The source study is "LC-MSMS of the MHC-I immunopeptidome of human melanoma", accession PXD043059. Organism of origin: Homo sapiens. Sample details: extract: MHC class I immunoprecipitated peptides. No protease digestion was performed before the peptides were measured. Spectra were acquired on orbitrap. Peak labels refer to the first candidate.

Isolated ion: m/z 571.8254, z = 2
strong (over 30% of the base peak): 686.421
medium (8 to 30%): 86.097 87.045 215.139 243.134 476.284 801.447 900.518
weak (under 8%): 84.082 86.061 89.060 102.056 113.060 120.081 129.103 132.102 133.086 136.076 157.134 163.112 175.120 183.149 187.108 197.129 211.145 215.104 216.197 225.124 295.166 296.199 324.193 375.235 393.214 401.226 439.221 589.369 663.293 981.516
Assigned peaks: 175.120 = y1 +R, 375.235 = y3 +TV, 476.284 = y4 +T, 589.369 = y5 +L, 686.421 = y6 +P, 801.447 = y7 +D, 401.226 = y7^2, 900.518 = y8 +V, 243.134 = b2 +EL, 225.124 = b2-18, 324.193 = b3-18, 439.221 = b4-18, 102.056 = a1, 215.139 = a2, 183.149 = internal PL-28, 187.108 = internal VD-28, 211.145 = internal PL, 215.104 = internal VD, 86.097 = immonium L/I
Potential peptides:
1) ELVDPLTTVR (firm, 99%)
Chemical formula: C50H87N13O17; Cleavages seen: 7 of 9; Observed mass: 1141.636 Da; Residues the ladder does not order: E1-L2, T8-V9